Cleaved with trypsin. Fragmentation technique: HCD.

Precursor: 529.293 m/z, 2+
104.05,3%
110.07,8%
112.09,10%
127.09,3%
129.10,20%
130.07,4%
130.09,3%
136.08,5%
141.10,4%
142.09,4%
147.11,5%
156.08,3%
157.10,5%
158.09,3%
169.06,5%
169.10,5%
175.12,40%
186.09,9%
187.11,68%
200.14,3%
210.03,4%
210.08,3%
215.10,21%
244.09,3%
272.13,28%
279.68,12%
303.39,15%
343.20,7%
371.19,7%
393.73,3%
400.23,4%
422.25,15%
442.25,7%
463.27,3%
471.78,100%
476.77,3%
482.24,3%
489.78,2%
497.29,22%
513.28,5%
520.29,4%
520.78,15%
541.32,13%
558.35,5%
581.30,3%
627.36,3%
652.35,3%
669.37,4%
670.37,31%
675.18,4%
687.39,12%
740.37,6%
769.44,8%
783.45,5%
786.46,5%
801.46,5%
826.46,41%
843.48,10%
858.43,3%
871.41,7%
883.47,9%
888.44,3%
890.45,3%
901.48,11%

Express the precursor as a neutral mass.
First m/z − 1.00728, then × 2: 1056.571 Da.

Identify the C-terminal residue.
Arginine (R)

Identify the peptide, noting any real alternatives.
DVGVEVQRR
Certainty: near certain

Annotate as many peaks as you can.
112.09: imm R-NH3, 129.10: int(VG-CO), 157.10: int(VG), 158.09: y1-NH3+, 175.12: y1+, 187.11: a2+, 215.10: b2+, 272.13: b3+, 279.68: y4++, 343.20: a4+, 371.19: b4+, 393.73: y6++, 422.25: y7++, 442.25: y3-NH3+, 463.27: y8-NH3++, 471.78: y8++, 513.28: int(EVQR), 520.29: precursor-H2O++, 520.78: precursor-NH3++, 541.32: y4-NH3+, 558.35: y4+, 670.37: y5-NH3+, 687.39: y5+, 769.44: y6-NH3+, 786.46: y6+, 826.46: y7-NH3+, 843.48: y7+, 883.47: b8+

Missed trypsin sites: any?
Missed after R8; count 1.

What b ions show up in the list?
b2, b3, b4 and b8.

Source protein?
aldehyde dehydrogenase (NAD(+)) (Aldh7A1, Q8SXQ1), residues 278 to 286.

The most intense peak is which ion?
That's y8++ at m/z 471.78, in other words the last 8 residues (VGVEVQRR), charge 2+.